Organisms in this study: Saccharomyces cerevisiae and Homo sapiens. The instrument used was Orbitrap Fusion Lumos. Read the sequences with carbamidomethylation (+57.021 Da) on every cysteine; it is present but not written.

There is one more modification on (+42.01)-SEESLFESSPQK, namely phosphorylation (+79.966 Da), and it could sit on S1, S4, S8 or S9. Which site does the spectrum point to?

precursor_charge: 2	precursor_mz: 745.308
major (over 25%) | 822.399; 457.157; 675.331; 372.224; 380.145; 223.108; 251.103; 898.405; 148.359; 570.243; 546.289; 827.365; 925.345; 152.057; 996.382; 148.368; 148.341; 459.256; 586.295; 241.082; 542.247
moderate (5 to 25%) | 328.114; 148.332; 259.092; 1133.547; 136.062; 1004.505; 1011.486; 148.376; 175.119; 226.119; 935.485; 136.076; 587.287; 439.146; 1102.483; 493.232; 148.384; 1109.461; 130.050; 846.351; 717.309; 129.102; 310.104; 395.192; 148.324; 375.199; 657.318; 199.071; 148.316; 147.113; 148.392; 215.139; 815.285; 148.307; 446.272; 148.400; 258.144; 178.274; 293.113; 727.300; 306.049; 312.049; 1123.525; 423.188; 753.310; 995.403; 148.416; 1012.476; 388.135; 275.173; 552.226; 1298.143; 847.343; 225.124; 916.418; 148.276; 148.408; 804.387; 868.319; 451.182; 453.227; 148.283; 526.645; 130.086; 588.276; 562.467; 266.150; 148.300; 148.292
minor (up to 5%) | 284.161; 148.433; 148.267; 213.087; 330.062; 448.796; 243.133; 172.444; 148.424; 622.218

There is a fit between b1 at 130.050, b2 at 259.092 and y9 at 1102.483 and S4, and none between b1 at 130.050, b2 at 259.092 and y9 at 1102.483 and S1. Looking at y5 at 546.289, y6 at 675.331 and y7 at 822.399, the match is with S4, not with S8. The evidence from y5 at 546.289, y6 at 675.331 and y7 at 822.399 fits S4 and not S9. S4 bears the modification, and the peptide is (+42.01)-SEES(+79.97)LFESSPQK.

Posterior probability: 0.99
Fragment ions:
| m/z | ion |
|---|---|
| 129.102 | y1-H2O |
| 130.050 | b1 |
| 130.086 | y1-NH3 |
| 147.113 | y1 |
| 241.082 | b2-H2O |
| 258.144 | y2-NH3 |
| 259.092 | b2 |
| 275.173 | y2 |
| 372.224 | y3 |
| 388.135 | b3 |
| 451.182 | internal-FESS |
| 457.157 | b4-H3PO4 |
| 459.256 | y4 |
| 546.289 | y5 |
| 570.243 | b5-H3PO4 |
| 657.318 | y6-H2O |
| 675.331 | y6 |
| 717.309 | b6-H3PO4 |
| 804.387 | y7-H2O |
| 815.285 | b6 |
| 822.399 | y7 |
| 846.351 | b7-H3PO4 |
| 847.343 | b7-H3PO4 iso1 |
| 935.485 | y8 |
| 1004.505 | y9-H3PO4 |
| 1102.483 | y9 |
| 1133.547 | y10-H3PO4 |